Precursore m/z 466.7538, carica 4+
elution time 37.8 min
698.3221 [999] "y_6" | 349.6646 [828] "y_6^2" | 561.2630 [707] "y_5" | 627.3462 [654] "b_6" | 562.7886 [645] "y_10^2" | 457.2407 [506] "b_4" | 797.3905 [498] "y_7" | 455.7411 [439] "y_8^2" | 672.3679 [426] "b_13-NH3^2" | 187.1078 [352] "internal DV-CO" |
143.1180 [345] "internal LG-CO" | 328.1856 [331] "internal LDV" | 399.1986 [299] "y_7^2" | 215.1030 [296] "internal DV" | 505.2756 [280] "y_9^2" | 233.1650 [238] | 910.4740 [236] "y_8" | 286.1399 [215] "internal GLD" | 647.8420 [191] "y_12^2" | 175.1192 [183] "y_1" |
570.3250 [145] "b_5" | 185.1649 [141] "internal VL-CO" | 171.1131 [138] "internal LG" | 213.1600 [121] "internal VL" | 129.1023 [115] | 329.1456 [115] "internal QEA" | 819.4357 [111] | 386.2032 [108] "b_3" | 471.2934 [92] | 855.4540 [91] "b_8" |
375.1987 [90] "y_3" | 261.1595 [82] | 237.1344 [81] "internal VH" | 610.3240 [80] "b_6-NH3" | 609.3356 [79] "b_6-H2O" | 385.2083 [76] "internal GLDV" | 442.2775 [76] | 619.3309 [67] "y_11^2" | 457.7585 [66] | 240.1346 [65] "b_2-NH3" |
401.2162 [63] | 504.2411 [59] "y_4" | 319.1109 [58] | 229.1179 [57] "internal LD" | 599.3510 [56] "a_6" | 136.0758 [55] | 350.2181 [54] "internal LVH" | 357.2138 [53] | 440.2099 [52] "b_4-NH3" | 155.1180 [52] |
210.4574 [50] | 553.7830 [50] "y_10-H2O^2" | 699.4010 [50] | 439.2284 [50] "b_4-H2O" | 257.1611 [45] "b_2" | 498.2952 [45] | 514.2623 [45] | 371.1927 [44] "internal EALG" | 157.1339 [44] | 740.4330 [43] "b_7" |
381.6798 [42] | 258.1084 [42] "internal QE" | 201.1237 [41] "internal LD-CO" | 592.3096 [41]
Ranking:
  KQEALGLDVLVHGEAER, 99%
Chemical formula: C80H134N24O27
Calculated mass: 1862.9850 Da
Precursor mass error: +0.6 ppm
Intensity explained: 88%
Backbone bonds with an ion: 14 of 16
Source protein: 5-methyltetrahydropteroyltriglutamate--homocysteine methyltransferase (metE, Q0K0V6)
Location: 472-488
Neutral mass: 1862.986 Da

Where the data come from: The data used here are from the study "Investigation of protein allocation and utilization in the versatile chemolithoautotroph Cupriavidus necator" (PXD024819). Origin (species): Cupriavidus necator H16. Sample conditions: strain: H16 (DSM 428); genome: GCA_000009285.2; material: whole cells; setting: chemostat steady state; medium: minimal medium, ammonium limitation (fructose carbon source); dilution rate: 0.25 per hour. The sample was digested using trypsin. Instrument: Q Exactive HF; fragmentation: HCD.